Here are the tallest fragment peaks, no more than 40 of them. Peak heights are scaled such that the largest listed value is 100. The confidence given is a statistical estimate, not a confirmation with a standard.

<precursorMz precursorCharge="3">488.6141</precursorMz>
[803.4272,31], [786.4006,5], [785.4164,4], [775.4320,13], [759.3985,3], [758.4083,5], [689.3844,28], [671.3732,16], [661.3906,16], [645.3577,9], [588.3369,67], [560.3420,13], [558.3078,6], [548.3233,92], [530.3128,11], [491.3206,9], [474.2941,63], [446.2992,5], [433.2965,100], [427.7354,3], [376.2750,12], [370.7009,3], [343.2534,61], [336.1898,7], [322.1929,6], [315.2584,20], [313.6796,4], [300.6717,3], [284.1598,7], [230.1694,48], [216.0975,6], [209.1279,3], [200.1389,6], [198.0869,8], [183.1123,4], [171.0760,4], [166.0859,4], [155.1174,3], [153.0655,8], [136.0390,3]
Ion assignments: y1 +K(tmt) 376.2750, y2 +G 433.2965, y3 +D 548.3233, b1 +(tmt)-I 343.2534, b2 +M 474.2941, b3 +N 588.3369, b4 +T 689.3844, b5 +N 803.4272, y3-H2O 530.3128, b4-H2O 671.3732, b5-H2O 785.4164, b5-NH3 786.4006, a1 315.2584, a2 446.2992, a3 560.3420, a4 661.3906, a5 775.4320, int. NT-H2O 198.0869, int. NT 216.0975, whole tag 230.1694
Peptide: (tmt)-IMNTNIDGK(tmt)
Conf.: 0.99
Modified residues: a TMT 6/10/11-plex tag on the N-terminus and a TMT 6/10/11-plex tag on K9
Elemental formula: C57[13C]8H112N14[15N]2O19S
Calculated monoisotopic mass: 1462.8219 Da
Error: -1.0 ppm
Cleavages seen: 8 of 8

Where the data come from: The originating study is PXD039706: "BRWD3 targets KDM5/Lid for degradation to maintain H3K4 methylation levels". The sample was prepared from Drosophila melanogaster. Experimental condition: material: embryos; time: 18-24 h after egg laying; extract: anti-HA immunoprecipitation; mixed conditions: BRWD3-HA IP and Oregon-R control IP, 3 replicates each. Protease: trypsin. The fragmentation method was HCD, and the measurements were made on Orbitrap Fusion.